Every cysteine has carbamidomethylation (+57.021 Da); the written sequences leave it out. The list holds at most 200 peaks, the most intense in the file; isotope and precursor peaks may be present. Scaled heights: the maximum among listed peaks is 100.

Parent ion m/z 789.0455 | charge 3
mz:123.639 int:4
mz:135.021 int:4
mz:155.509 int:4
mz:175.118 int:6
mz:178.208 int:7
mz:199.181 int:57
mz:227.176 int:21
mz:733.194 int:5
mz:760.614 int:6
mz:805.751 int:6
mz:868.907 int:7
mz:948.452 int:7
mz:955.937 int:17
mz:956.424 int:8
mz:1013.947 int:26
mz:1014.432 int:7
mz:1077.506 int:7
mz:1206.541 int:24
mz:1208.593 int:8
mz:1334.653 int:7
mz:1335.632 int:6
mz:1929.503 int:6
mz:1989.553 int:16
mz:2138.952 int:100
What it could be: {"LILDSSADSEKEEDMVEWLR": "90%"}
Modifications: none | Formula: C101H161N25O38S | Calculated mass: 2364.1155 Da | Intensity explained: 69% | Backbone bonds with an ion: 8 of 19 | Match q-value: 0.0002 | Stretches of unproven order: L3-D4, A7-E10, D14-L19
Ion assignments: [(175.118, "y1"), (199.181, "a2"), (227.176, "b2"), (868.907, "y14^2"), (948.452, "y7"), (955.937, "y16^2"), (1077.506, "y8"), (1206.541, "y9"), (1334.653, "y10"), (2138.952, "y18")]

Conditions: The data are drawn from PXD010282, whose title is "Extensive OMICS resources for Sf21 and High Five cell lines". Organisms in this study: Spodoptera frugiperda and Trichoplusia ni. Experimental condition: strain: High Five; material: cells; extract: tryptic peptides, high pH reversed-phase prefractionated; method: MaxQuant Andromeda peak list, HCD FTMS. Digest: trypsin. These are deconvoluted peaks, so an ion of higher charge, the precursor included, can appear at its 1+ m/z.